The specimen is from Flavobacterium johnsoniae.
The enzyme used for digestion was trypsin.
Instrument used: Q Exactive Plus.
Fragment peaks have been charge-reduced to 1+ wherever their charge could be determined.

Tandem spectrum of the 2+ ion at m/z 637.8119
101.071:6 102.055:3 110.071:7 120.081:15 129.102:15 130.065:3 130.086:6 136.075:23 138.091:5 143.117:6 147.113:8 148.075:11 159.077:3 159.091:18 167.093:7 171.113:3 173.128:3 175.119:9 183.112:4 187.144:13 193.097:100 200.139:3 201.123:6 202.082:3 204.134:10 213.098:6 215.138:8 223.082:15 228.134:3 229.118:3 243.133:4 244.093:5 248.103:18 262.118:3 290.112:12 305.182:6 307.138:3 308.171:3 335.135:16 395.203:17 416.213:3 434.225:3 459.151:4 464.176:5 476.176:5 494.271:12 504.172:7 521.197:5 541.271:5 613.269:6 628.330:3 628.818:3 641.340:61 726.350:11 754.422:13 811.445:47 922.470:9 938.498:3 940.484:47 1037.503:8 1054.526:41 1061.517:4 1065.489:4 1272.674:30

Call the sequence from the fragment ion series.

The neutral mass is 1273.609 Da for the 2+ precursor at m/z 637.8119.

With water plus a proton (19.018) as the starting point, the y ladder from the C-terminus reads:
y1 175.119: +156.101 = R
y3 395.203: +220.084 = a gap consistent with G + Y
y4 494.271: +99.068 = V
y5 641.340: +147.069 = F
y6 754.422: +113.082 = L/I
y7 811.445: +57.023 = G
y8 940.484: +129.039 = E
y9 1054.526: +114.042 = N
Step from the final y ion to the whole peptide (MH+): 220.09 = a gap consistent with G + Y

b ladder, starting at 1.007 for a proton, read from the N-terminus:
b? 335.135: +334.128 = a gap (residues unknown)
b? 464.176: +129.041 = E
b? 521.197: +57.021 = G

Partial sequence: (220.09 Da)NEGLFV(220.084 Da)R. Any L could be I.

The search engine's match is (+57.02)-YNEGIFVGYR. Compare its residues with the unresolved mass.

(+57.02)-Y accounts for the 220.09 gap (calc. 220.085).
GY accounts for the 220.084 gap (calc. 220.085).
Calculated mass 1273.609 Da; observed 1273.609 Da.

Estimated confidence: 85%
Peak annotations:
102.055 immonium E
120.081 immonium F
136.075 immonium Y
143.117 int(GI-CO)
171.113 int(GI)
175.119 y1
193.097 a1
244.093 int(NE)
307.138 a2
335.135 b2
395.203 y3
464.176 b3
494.271 y4
504.172 b4-NH3
521.197 b4
641.340 y5
754.422 y6
811.445 y7
922.470 y8-H2O
940.484 y8
1037.503 y9-NH3
1054.526 y9